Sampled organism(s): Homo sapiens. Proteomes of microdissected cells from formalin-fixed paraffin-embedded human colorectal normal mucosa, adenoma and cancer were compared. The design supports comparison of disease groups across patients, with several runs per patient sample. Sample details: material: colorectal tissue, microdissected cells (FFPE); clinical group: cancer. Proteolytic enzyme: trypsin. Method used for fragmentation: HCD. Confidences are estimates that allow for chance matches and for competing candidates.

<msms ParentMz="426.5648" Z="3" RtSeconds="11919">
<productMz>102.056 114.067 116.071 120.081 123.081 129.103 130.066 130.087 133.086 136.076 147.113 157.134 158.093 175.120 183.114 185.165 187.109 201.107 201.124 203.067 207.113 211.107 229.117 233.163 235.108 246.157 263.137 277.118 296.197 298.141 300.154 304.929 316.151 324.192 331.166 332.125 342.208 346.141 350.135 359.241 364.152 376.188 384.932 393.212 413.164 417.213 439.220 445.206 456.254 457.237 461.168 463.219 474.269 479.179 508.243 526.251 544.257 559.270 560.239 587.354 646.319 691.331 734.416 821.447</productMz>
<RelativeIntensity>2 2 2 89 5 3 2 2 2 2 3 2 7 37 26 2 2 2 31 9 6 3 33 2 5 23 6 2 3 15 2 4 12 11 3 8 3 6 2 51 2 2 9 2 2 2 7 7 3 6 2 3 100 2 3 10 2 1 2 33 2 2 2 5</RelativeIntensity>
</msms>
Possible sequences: {"EVLDSFLDLAR": "99%"}
Chemical formula: C57H92N14O19 | Mass error: +4.9 ppm | Cleavages seen: 9 of 10 | Protein match: Neutral amino acid transporter B(0) (SLC1A5, Q15758) | Organism: Homo sapiens | Precursor neutral mass: 1276.673 Da | Order not fixed by the main ion series: E1-V2
Peak labels:
mz,ion
102.06,a_1
120.08,imm. F
158.09,y_1-NH3
175.12,y_1
201.12,a_2
203.07,DS internal
207.11,SF-CO internal
211.11,b_2-H2O
229.12,b_2
235.11,SF internal
246.16,y_2
298.14,LDS-H2O internal
300.15,DLA internal
316.15,LDS internal
324.19,b_3-H2O
332.13,DSF-H2O internal
342.21,b_3
350.14,DSF internal
359.24,y_3
376.19,FLD internal
439.22,b_4-H2O
456.25,y_4-H2O
457.24,b_4
463.22,LDSF internal
474.27,y_4
526.25,b_5-H2O
544.26,b_5
587.35,y_5
691.33,b_6
734.42,y_6
821.45,y_7